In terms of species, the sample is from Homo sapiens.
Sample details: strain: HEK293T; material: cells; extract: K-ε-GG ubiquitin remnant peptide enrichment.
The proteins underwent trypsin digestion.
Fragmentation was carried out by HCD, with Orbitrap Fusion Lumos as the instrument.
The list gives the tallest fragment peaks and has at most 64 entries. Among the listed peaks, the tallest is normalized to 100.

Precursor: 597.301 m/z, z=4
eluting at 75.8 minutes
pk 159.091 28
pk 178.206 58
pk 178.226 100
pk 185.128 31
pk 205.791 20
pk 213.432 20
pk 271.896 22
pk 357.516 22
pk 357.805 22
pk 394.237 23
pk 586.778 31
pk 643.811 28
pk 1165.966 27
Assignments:
m/z 586.778: y9 2+
m/z 185.128: b2
Sequence: ALLQEFDNAVLSK[+114.0429]ENHMQGK, low or ALLQEFDNAVLSKENHMQGK[+114.0429], very low
Same sequence; the site is what is uncertain.
Neutral mass: 2385.175 Da